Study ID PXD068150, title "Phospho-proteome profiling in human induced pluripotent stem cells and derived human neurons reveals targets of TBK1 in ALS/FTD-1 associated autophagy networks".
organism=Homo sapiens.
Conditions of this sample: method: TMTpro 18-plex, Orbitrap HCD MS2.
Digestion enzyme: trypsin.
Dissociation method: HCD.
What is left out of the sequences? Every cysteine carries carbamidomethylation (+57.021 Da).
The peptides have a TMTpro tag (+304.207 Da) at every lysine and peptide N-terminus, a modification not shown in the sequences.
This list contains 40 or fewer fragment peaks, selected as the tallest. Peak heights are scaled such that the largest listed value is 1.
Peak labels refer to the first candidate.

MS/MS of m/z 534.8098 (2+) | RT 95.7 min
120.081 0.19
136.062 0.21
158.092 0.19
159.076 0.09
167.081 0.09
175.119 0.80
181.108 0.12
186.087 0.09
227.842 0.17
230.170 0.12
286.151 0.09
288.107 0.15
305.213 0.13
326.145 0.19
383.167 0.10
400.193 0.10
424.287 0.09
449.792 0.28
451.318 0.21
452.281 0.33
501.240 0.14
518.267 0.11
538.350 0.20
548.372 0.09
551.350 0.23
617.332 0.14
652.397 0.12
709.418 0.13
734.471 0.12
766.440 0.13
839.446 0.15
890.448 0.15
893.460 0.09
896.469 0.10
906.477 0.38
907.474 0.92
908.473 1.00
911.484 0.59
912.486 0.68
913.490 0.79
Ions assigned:
| m/z | ion |
|---|---|
| 175.119 | y1 |
| 518.267 | y5 |
| 617.332 | y6 |
| 452.281 | b1 |
| 551.350 | b2 |
| 652.397 | b3 |
| 709.418 | b4 |
| 766.440 | b5 |
| 158.092 | y1-NH3 |
| 286.151 | y2-NH3 |
| 400.193 | y4-NH3 |
| 501.240 | y5-NH3 |
| 424.287 | a1 |
| 120.081 | imm. F |
| 305.213 | whole tag |
Sequence: FVTGGQR
Estimated confidence: confident
Elemental formula: C41[13C]7H78N12[15N]2O13; Calculated mass: 1067.6048 Da; Matched intensity: 29%; Cleavages seen: 6 of 6; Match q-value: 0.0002; Source protein: WD repeat-containing protein 26 (WDR26, Q9H7D7); Residues: 461-467; Neutral mass: 1067.605 Da